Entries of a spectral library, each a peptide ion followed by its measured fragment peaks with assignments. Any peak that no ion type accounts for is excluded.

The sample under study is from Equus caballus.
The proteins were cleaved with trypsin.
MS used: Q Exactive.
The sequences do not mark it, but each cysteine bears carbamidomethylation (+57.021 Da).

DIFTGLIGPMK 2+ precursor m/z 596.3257
{104.0530, 38} [imm(M)]
{120.0807, 562} [imm(F)]
{127.0863, 44} [int(GP-CO)]
{129.1020, 84} [y1-H2O]
{130.0861, 50} [y1-NH3]
{143.1176, 23} [int(GL-CO)]
{147.1124, 101} [y1]
{155.0810, 96} [int(GP)]
{159.0758, 14} [int(TG)]
{171.1124, 13} [int(GL)]
{201.1049, 34} [int(PM-CO)]
{201.1228, 1000} [a2]
{221.1279, 70} [int(FT-CO)]
{229.1005, 28} [int(PM)]
{229.1175, 159} [b2]
{231.1117, 29} [int(FT-H2O)]
{249.1225, 42} [int(FT)]
{254.1498, 11} [int(TGL-H2O)]
{268.1651, 23} [int(IGP)]
{272.1595, 44} [int(TGL)]
{278.1528, 37} [y2]
{286.1213, 25} [int(GPM)]
{288.1331, 51} [int(FTG-H2O)]
{306.1436, 37} [int(FTG)]
{357.1943, 13} [y3-H2O]
{375.2048, 151} [y3]
{376.1848, 12} [b3]
{414.2157, 20} [y4-H2O]
{419.2281, 24} [int(IFTG)]
{432.2260, 373} [y4]
{545.3100, 99} [y5]
{658.3934, 31} [y6]
{715.4147, 119} [y7]
{816.4627, 87} [y8]
{963.5297, 90} [y9]
Match probability: 0.99

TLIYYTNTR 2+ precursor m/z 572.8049
{136.0761, 247} [imm(Y)]
{158.0929, 31} [y1-NH3]
{175.1196, 85} [y1]
{187.1446, 1000} [a2]
{197.1289, 34} [b2-H2O]
{215.1396, 462} [b2]
{216.0986, 33} [int(TN)]
{276.1680, 29} [y2]
{328.2241, 40} [b3]
{373.1845, 28} [y3-NH3]
{491.2590, 118} [y4]
{654.3220, 283} [y5]
{817.3849, 427} [y6]
{930.4700, 262} [y7]
Match probability: 0.99

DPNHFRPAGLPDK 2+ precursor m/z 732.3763
{110.0718, 813} [imm(H)]
{120.0812, 205} [imm(F)]
{129.1026, 675} [y1-H2O]
{130.0866, 312} [y1-NH3]
{147.1131, 734} [y1]
{185.0928, 240} [a2]
{212.1036, 92} [int(PN)]
{213.0875, 329} [b2]
{226.1189, 105} [int(PAG)]
{262.1406, 318} [y2]
{341.1823, 172} [y3-H2O]
{359.1930, 1000} [y3]
{601.8047, 108} [b11^2]
{652.3336, 92} [int(PNHFR)]
{674.8597, 333} [y12^2]
{853.4873, 94} [y8]
{1000.5561, 132} [y9]
{1077.5599, 261} [a10]
{1105.5565, 163} [b10]
{1137.6156, 103} [y10]
Match probability: 0.99